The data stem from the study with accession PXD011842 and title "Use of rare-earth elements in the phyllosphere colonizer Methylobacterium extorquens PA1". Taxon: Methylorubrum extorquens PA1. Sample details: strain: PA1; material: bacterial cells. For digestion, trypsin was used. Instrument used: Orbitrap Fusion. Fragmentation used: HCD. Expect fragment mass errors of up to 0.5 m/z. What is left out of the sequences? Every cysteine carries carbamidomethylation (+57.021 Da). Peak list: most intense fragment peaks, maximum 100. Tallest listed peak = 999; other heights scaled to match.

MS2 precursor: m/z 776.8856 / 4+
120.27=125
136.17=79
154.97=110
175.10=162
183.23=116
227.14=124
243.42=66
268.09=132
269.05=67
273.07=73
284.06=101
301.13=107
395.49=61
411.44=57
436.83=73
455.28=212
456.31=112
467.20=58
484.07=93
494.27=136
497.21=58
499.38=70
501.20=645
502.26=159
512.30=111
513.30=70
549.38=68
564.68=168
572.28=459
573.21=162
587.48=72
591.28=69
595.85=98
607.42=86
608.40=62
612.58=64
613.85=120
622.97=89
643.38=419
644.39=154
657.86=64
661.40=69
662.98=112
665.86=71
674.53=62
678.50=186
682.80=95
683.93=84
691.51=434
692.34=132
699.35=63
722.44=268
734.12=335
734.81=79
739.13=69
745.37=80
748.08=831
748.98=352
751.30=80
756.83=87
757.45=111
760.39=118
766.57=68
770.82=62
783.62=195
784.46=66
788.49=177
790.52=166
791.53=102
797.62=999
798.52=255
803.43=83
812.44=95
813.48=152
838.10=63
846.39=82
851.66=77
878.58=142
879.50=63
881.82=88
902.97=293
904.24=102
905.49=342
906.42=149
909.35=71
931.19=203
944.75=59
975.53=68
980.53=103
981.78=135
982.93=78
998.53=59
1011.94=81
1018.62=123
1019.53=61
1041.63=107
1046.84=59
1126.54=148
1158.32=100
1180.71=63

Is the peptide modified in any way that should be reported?
No.

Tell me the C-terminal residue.
Arginine, R.

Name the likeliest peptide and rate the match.
HYYGSHPGINPTGIVPLGPELDFAAPNDR (prob. 99%)

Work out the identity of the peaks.
b15++ at 797.62, b14++ at 748.08, y4 at 501.20, y5 at 572.28, b13++ at 691.51, y6 at 643.38, y8 at 905.49, b21+++ at 734.12, b18++ at 931.19, b15-H2O++ at 788.49, y7 at 790.52, y1 at 175.10, y5 isotope at 573.21, y4 isotope at 502.26, y6 isotope at 644.39, y8 isotope at 906.42, b10 at 1126.54, imm(F) at 120.27, y9 at 1018.62, b12++ at 662.98, b2 at 301.13, y7 isotope at 791.53, b22++ at 1158.32, y11++ at 622.97, y14++ at 756.83, b16++ at 846.39, b6 at 745.37, imm(Y) at 136.17, y23++ at 1180.71, y9 isotope at 1019.53

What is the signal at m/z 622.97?
Assignment for m/z 622.97: y11++, i.e. the last 11 residues (PELDFAAPNDR), charge 2+.